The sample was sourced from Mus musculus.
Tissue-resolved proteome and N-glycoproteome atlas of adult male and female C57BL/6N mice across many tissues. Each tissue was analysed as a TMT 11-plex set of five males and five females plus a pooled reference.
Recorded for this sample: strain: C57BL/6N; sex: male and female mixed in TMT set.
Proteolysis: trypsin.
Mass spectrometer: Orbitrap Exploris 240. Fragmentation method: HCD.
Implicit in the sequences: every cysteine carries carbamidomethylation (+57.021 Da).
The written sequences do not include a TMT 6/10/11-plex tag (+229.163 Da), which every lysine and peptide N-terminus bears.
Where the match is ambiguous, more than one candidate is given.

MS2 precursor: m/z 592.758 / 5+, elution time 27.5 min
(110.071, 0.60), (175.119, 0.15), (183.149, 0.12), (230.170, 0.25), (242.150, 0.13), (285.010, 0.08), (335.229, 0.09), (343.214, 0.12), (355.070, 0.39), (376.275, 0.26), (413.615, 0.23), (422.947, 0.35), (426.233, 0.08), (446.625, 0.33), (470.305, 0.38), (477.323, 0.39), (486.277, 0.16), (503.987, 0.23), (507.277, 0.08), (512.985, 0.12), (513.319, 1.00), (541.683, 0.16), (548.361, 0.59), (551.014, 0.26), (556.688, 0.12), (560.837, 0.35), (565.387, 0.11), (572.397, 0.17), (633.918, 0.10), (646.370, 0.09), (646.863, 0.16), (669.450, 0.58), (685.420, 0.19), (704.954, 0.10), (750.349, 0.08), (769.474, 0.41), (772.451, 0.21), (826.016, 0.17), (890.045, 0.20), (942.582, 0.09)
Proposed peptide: KKGQHAAEIQPLAQSHATK - confident, 99%
Modified residues: only the fixed ones; Calculated mass: 2958.7538 Da; Bond coverage: 13 of 18; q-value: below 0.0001; Protein: Myoglobin (Mb, P04247); Measured neutral mass: 2958.754 Da; Residues whose order the peaks leave open: K1-Q4, P11-L12, A13-Q14
Matched peaks:
376.275	y1 +K
477.323	y2 +T
548.361	y3 +A
685.420	y4 +H
343.214	y4 2+
772.451	y5 +S
486.277	y7 2+ +AQ
565.387	b4 2+
633.918	b5 2+ +H
422.947	b5 3+
446.625	b6 3+ +A
704.954	b7 2+ +A
470.305	b7 3+
769.474	b8 2+ +E
513.319	b8 3+
826.016	b9 2+ +I
551.014	b9 3+
890.045	b10 2+ +Q
646.370	y10-H2O 2+
646.863	y10-NH3 2+
242.150	int. IQ
110.071	imm. H
230.170	intact tag